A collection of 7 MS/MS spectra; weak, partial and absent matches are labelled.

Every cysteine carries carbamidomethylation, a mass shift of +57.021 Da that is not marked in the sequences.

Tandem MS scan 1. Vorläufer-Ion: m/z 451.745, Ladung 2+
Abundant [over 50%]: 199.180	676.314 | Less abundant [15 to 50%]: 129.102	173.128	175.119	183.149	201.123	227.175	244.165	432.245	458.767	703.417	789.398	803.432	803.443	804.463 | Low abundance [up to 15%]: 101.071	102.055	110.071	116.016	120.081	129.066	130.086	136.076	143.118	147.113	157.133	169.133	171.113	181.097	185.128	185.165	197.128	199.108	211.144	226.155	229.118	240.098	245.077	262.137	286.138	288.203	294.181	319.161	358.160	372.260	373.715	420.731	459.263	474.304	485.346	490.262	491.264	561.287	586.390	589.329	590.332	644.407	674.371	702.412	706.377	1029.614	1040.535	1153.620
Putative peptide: LLDELGDK
Posterior probability: 98%
Also possible: none close
Chemical formula: C39H67N9O15
Theoretical neutral mass: 901.4757 Da
Intensity explained: 42%
Cleavages seen: 7 of 7
Residues whose order the peaks leave open: none
Matched peaks:
102.055 immonium E
129.102 y1-H2O
130.086 y1-NH3
147.113 y1
199.180 a2
227.175 b2
262.137 y2
286.138 internal LGD
319.161 y3
358.160 internal LDE
432.245 y4
561.287 y5
676.314 y6
789.398 y7

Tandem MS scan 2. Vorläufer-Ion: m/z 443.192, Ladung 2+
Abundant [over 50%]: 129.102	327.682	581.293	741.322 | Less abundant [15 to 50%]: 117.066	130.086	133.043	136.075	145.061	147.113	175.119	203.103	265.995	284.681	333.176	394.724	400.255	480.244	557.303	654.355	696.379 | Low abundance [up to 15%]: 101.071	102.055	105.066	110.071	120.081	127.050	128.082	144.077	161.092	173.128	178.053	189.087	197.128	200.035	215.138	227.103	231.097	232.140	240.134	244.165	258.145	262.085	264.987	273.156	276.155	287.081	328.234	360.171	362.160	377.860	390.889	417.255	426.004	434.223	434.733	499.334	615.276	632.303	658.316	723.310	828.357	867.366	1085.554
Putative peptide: GSCTFGEK
Posterior probability: 99%
Also possible: none close
Chemical formula: C36H56N10O14S
Theoretical neutral mass: 884.3698 Da
Intensity explained: 48%
Cleavages seen: 7 of 7
Residues whose order the peaks leave open: none
Matched peaks:
102.055 immonium E
117.066 a2
120.081 immonium F
127.050 b2-H2O
129.102 y1-H2O
130.086 y1-NH3
133.043 immonium C(cam)
145.061 b2
147.113 y1
258.145 y2-H2O
276.155 y2
287.081 b3-H2O
333.176 y3
362.160 y6-H2O++
480.244 y4
581.293 y5
723.310 y6-H2O
741.322 y6
828.357 y7

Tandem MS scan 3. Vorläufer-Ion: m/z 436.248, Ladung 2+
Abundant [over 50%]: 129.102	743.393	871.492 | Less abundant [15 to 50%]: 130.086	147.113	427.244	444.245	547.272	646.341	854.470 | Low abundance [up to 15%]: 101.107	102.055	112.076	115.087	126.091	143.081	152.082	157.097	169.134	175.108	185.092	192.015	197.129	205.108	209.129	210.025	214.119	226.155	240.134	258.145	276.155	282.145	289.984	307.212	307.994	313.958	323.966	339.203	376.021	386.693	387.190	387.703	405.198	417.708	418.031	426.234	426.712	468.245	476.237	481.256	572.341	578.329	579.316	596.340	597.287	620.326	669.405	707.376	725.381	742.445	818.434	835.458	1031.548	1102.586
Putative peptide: KPEQLEK
Posterior probability: 35%
Also possible: another sequence or form 65%
Matched peaks:
101.107 a1
102.055 immonium E
129.102 y1-H2O
130.086 y1-NH3
147.113 y1
209.129 b2-NH3
226.155 b2
258.145 y2-H2O
276.155 y2
427.244 parent-H2O++
468.245 internal PEQL
578.329 b5-H2O
579.316 b5-NH3
596.340 b5
597.287 internal PEQLE
646.341 y5
707.376 b6-H2O
725.381 b6
743.393 y6
871.492 parent

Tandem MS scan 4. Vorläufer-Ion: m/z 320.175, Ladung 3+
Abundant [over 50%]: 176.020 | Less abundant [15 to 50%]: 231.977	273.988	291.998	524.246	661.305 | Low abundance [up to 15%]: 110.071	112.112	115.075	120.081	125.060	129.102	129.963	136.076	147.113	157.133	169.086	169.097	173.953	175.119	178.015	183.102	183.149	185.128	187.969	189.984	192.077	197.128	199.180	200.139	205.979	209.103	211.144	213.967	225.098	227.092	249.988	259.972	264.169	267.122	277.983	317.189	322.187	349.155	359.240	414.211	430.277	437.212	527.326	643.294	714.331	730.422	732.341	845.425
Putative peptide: ILAHSFDR
Posterior probability: 98%
Also possible: none close
Chemical formula: C43H67N13O12
Theoretical neutral mass: 957.5032 Da
Intensity explained: 30%
Cleavages seen: 6 of 7
Residues whose order the peaks leave open: F6-D7
Matched peaks:
110.071 immonium H
120.081 immonium F
175.119 y1
199.180 a2
322.187 internal LAH
414.211 y7-H2O++
437.212 y3
524.246 y4
643.294 y5-H2O
661.305 y5
714.331 y6-H2O
732.341 y6
845.425 y7

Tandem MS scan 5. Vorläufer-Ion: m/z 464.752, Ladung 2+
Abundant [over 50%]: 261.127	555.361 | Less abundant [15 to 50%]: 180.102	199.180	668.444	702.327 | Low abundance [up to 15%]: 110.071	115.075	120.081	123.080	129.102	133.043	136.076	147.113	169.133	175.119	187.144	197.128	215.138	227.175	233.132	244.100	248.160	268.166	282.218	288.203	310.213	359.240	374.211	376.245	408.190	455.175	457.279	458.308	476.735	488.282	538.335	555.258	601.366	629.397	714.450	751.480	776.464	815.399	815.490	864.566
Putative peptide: LLFFCTK
Posterior probability: 90%
Also possible: none close
Chemical formula: C45H69N9O10S
Theoretical neutral mass: 927.4888 Da
Intensity explained: 14%
Cleavages seen: 5 of 6
Residues whose order the peaks leave open: none
Matched peaks:
120.081 immonium F
129.102 y1-H2O
133.043 immonium C(cam)
147.113 y1
199.180 a2
227.175 b2
248.160 y2
408.190 y3
555.258 y4
702.327 y5

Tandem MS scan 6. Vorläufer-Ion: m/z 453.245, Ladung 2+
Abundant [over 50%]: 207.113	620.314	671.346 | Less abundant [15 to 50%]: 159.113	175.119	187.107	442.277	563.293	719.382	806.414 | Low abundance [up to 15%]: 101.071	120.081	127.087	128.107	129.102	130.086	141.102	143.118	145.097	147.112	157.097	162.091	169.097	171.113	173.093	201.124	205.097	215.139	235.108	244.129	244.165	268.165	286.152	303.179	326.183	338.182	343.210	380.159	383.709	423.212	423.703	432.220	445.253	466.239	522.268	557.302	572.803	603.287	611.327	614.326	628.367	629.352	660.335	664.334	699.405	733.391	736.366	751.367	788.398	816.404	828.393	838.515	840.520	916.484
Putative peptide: VSVGPYQR
Posterior probability: 99%
Also possible: none close
Chemical formula: C40H64N12O12
Theoretical neutral mass: 904.4767 Da
Intensity explained: 56%
Cleavages seen: 7 of 7
Residues whose order the peaks leave open: none
Matched peaks:
101.071 immonium Q
129.102 internal VG-CO
157.097 internal VG
159.113 a2
169.097 b2-H2O
175.119 y1
187.107 b2
244.129 internal SVG
268.165 b3-H2O
286.152 y2-NH3
303.179 y2
466.239 y3
563.293 y4
603.287 y5-NH3
620.314 y5
719.382 y6
788.398 y7-H2O
806.414 y7

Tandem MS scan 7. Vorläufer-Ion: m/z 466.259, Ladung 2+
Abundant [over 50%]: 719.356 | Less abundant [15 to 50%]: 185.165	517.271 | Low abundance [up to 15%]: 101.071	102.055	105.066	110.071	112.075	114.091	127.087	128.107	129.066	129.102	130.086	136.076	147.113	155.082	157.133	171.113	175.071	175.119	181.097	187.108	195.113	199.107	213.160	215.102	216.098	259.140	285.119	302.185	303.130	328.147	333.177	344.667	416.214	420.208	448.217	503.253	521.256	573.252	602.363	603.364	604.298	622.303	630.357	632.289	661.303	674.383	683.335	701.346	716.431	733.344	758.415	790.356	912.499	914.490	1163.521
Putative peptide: VIPTTSGEK
Posterior probability: 98%
Also possible: none close
Chemical formula: C40H70N10O15
Theoretical neutral mass: 930.5022 Da
Intensity explained: 64%
Cleavages seen: 6 of 8
Residues whose order the peaks leave open: V1-I2, G7-E8
Matched peaks:
102.055 immonium E
129.102 y1-H2O
130.086 y1-NH3
147.113 y1
171.113 internal PT-CO
181.097 internal PT-H2O
185.165 a2
199.107 internal PT
213.160 b2
333.177 y3
420.208 y4
521.256 y5
573.252 internal PTTSGE
604.298 y6-H2O
622.303 y6
701.346 y7-H2O
719.356 y7

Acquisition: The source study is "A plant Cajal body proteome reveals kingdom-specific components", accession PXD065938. Taxon: Nicotiana benthamiana. Proteolysis: trypsin. Where isotope peaks gave a fragment's charge, it was converted to its singly charged m/z.